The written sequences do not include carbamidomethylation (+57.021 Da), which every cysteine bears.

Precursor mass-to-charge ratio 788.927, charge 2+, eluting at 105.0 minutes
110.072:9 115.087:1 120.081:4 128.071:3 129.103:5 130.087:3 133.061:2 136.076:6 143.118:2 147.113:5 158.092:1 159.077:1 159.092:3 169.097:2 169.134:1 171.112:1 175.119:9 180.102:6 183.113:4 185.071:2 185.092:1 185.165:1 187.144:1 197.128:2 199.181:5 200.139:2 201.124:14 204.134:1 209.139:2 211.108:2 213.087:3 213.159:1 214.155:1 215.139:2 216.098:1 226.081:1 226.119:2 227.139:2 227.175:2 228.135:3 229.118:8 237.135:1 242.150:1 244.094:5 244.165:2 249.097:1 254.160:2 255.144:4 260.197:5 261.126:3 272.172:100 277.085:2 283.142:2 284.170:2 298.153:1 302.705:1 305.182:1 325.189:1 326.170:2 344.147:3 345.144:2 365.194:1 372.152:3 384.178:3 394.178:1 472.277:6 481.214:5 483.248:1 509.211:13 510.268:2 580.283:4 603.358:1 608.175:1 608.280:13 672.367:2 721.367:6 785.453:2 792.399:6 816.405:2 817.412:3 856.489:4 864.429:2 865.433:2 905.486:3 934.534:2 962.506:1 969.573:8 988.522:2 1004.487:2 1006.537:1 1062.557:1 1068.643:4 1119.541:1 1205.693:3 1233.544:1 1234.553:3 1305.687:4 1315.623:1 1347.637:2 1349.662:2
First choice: DQQHVLALTIADPR
ID confidence: 0.99
Runners-up: none
Modified residues: none
Elemental formula: C68H113N21O22
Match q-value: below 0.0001
Protein: Putative syntaxin-2 (syx-2, Q20574)
Organism: Caenorhabditis elegans
Stretches of unproven order: D1-Q2, I10-D12
Peak annotations: 110.072 immonium H | 158.092 y_1-NH3 | 175.119 y_1 | 185.092 internal DP-CO | 185.165 internal VL-CO | 187.144 internal LT-CO | 197.128 internal LT-H2O | 209.139 internal HV-CO | 213.087 internal DP | 213.159 internal VL | 215.139 internal LT | 216.098 a_2 | 226.081 b_2-H2O | 237.135 internal HV | 244.094 b_2 | 254.160 y_2-H2O | 255.144 y_2-NH3 | 272.172 y_2 | 365.194 internal QHV | 372.152 b_3 | 481.214 a_4 | 509.211 b_4 | 580.283 a_5 | 603.358 y_11^2 | 608.280 b_5 | 672.367 y_6 | 721.367 b_6 | 785.453 y_7 | 792.399 b_7 | 856.489 y_8 | 905.486 b_8 | 969.573 y_9 | 988.522 b_9-H2O | 1006.537 b_9 | 1068.643 y_10 | 1205.693 y_11 | 1305.687 b_12

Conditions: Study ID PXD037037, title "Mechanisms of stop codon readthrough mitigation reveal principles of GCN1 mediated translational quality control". Organisms in this study: Caenorhabditis elegans and Homo sapiens. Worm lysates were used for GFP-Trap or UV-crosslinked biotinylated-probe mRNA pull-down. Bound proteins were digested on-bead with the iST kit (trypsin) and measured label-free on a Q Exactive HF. The digesting enzyme was trypsin. The measurements used Q Exactive HF as the mass spectrometer and HCD for fragmentation.